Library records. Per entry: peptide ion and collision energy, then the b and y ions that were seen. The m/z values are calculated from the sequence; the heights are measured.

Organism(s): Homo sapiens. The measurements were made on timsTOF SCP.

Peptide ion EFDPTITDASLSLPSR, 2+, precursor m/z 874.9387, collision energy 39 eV
277.1183 59 b2
359.2037 73 y3
392.1452 60 b3
472.2878 60 y4
559.3198 34 y5
590.2457 81 b5
672.4039 57 y6
703.3297 45 b6
759.4359 62 y7
804.3774 60 b7
830.4730 48 y8
945.5000 31 y9
990.4415 38 b9
1046.5476 54 y10
1159.6317 100 y11
1190.5576 31 b11
1260.6794 57 y12
1277.5896 41 b12
1357.7322 62 y13
1472.7592 55 y14

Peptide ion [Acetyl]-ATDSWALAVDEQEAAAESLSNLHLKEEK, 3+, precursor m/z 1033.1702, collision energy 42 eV
330.1296 77 b3
417.1616 54 b4
603.2409 100 b5
674.2780 94 b6
784.9175 67 y14^2
787.3621 8 b7
858.3992 50 b8
948.9867 81 y17^2
957.4677 63 b9
1013.5080 100 y18^2
1071.0215 7 y19^2
1120.5557 74 y20^2
1156.0742 64 y21^2
1212.6163 78 y22^2
1248.1349 21 y23^2
1341.1744 43 y24^2

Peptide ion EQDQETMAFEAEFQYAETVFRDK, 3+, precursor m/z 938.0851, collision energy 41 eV
373.1354 44 b3
501.1940 61 b4
564.7878 100 y9^2
565.3093 62 y4
630.2366 72 b5
731.2842 66 b6
765.4254 18 y6
766.8726 7 y12^2
802.3912 80 y13^2
866.9125 64 y14^2
894.4680 56 y7
975.9653 54 y16^2
1092.0093 44 y18^2
1209.4729 25 b10
1409.5526 34 b12